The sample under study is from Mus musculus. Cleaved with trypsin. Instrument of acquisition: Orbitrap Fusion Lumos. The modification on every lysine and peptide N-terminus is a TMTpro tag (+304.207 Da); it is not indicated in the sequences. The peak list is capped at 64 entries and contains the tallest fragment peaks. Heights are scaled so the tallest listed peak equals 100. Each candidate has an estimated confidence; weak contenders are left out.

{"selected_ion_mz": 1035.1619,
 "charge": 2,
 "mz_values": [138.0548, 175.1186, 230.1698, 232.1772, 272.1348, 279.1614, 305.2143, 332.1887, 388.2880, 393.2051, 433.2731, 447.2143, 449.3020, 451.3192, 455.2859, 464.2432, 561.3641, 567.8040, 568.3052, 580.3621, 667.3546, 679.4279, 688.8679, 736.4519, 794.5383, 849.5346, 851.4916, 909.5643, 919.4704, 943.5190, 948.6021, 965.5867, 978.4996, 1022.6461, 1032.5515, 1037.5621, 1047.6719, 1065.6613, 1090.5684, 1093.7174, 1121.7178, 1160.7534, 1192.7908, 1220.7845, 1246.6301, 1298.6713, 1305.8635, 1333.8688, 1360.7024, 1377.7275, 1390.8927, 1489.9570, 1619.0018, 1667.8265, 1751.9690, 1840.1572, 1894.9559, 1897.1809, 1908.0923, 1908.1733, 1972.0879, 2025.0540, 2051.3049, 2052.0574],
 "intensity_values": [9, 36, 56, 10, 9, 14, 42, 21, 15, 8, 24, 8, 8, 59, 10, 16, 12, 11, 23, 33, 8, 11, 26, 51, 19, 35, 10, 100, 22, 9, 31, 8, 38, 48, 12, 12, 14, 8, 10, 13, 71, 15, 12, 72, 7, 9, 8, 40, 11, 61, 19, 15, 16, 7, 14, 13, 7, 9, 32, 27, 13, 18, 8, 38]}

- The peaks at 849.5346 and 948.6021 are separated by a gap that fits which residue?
  Peak-to-peak difference 99.0675; matches valine (V), residue mass 99.0684.

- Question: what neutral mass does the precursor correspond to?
  A neutral mass of 2068.309 Da follows from (m/z − 1.00728) × 2.

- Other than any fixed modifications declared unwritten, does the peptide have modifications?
  No modifications to list.

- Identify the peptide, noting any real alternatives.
  GKDIVVLGVEK, 99%

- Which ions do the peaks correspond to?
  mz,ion
451.32,y1
580.36,y2
679.43,y3
736.45,y4
849.53,y5
948.60,y6
1047.67,y7
1160.75,y8
794.54,b2
909.56,b3
1022.65,b4
1121.72,b5
561.36,b5++
1220.78,b6
1333.87,b7
1390.89,b8
1489.96,b9
1619.00,b10
1093.72,a5
1192.79,a6
305.21,whole tag

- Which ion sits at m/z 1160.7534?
  That peak, m/z 1160.7534, is y8: the last 8 residues (IVVLGVEK), charge 1+.